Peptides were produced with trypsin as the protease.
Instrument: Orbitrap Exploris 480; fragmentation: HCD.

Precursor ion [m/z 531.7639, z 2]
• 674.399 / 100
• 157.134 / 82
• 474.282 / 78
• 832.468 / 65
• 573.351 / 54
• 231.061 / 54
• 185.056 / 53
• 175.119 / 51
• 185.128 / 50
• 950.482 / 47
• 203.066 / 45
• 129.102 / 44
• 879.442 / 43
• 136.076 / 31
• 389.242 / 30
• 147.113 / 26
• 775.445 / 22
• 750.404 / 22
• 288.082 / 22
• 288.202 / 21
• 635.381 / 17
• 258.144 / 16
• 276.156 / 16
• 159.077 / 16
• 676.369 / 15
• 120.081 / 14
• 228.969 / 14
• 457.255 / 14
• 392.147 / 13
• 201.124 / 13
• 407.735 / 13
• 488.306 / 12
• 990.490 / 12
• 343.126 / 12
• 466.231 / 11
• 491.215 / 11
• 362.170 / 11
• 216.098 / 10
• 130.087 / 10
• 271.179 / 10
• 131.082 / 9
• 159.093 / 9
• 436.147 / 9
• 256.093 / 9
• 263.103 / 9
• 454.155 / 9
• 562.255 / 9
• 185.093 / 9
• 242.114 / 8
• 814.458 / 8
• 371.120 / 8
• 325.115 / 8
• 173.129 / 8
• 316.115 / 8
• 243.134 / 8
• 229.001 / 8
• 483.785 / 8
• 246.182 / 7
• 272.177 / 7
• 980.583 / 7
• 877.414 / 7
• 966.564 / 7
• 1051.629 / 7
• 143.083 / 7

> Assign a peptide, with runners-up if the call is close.
  DDGTTVWIR: 0.99

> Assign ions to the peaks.
131.082,int. GT-CO
159.077,int. GT
159.093,imm(W)
173.129,int. TV-CO
175.119,y1
201.124,int. TV
203.066,a2
231.061,b2
271.179,y2-NH3
288.082,b3
288.202,y2
371.120,b4-H2O
407.735,y7-H2O^2+
457.255,y3-NH3
474.282,y3
573.351,y4
674.399,y5
775.445,y6
814.458,y7-H2O
832.468,y7

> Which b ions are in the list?
b2 and b3.

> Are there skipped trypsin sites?
Missed cleavages: none.

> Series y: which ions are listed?
y1, y2, y3, y4, y5, y6 and y7.

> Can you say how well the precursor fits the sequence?
Against the calculated m/z of 531.7644, the error is -0.9 ppm.